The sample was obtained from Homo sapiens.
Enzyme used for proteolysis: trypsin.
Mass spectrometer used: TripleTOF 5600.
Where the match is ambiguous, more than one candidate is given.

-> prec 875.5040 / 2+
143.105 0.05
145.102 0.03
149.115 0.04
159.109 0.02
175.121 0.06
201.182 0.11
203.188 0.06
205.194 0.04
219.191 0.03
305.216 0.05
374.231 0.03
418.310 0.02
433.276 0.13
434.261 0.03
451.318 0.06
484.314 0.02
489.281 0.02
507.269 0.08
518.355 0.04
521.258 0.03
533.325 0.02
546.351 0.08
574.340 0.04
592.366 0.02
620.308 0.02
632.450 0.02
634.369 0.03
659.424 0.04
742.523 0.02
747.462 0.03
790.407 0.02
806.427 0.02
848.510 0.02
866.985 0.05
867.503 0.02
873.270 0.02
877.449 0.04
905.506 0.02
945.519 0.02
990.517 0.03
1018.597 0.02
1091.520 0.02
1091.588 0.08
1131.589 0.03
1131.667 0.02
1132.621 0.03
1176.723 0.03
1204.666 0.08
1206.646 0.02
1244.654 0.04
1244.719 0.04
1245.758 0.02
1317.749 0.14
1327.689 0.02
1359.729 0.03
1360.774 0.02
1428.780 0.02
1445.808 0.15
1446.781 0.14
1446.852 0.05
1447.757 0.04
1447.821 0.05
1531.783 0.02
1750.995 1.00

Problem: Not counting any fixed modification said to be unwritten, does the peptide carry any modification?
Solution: Yes, namely an iTRAQ 8-plex tag on the N-terminus.

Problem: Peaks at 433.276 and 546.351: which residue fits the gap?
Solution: Peak-to-peak difference 113.075; matches leucine or isoleucine (L/I), residue mass 113.084.

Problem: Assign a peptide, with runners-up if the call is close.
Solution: {"[iTRAQ8plex]-QLLTLSSELSQAR": "confident"}

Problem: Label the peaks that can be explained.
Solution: y1 = 175.12 | y5 = 574.34 | y7 = 790.41 | y8 = 877.45 | y9 = 990.52 | y10 = 1091.59 | y11 = 1204.67 | y12 = 1317.75 | b1 = 433.28 | b2 = 546.35 | a2 = 518.36 | precursor-NH3^2+ = 866.99 | whole tag = 305.22

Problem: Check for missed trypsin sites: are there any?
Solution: No, none.

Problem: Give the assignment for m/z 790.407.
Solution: It is y7 at m/z 790.407: the last 7 residues (SELSQAR), charge 1+.

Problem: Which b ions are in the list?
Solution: b1 and b2.

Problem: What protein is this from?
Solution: Ezrin (EZR, P15311), residues 530 to 542.